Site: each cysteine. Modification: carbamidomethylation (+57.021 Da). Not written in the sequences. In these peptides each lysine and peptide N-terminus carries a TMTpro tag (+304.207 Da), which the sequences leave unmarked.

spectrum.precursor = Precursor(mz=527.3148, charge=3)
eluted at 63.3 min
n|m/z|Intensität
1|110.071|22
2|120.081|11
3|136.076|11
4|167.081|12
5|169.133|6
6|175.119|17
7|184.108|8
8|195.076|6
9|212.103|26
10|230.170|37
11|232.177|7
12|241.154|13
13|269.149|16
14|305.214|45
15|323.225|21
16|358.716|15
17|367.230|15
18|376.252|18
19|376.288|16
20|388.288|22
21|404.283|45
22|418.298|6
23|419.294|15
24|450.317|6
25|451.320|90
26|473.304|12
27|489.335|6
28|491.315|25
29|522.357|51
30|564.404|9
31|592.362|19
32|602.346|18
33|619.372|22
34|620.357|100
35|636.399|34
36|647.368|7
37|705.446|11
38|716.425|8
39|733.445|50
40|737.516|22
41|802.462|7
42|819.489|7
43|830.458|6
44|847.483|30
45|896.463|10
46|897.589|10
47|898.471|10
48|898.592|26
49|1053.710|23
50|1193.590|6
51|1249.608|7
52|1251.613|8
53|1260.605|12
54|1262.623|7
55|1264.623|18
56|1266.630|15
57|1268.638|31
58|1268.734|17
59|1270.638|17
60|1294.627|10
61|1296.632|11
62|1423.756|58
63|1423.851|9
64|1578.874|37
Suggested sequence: VSELNPNAK - 99%
Precursor error: -0.1 ppm
Intensity explained: 51%
From protein: La-related protein 4B (Larp4b, Q6A0A2)
Organism: Mus musculus
Annotation:
b3: 620.357
y1: 451.320
y2: 522.357
b4: 733.445
intact tag: 305.214
b1: 404.283
y3: 636.399
b5: 847.483
int. NP: 212.103
b2: 491.315
y3-NH3: 619.372
a3: 592.362
b3-H2O: 602.346
a1: 376.288
y4(2+): 367.230
y4-NH3(2+): 358.716
b2-H2O: 473.304
a4: 705.446
int. NP-CO: 184.108
y4-NH3: 716.425
a5: 819.489
b5-NH3: 830.458

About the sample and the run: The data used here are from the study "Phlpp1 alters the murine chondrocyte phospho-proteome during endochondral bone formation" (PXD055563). Sample: Mus musculus. Sample details: material: chondrocytes; extract: total protein (unenriched); fraction: 06. Proteolysis: trypsin. Acquisition instrument: Orbitrap Fusion Lumos.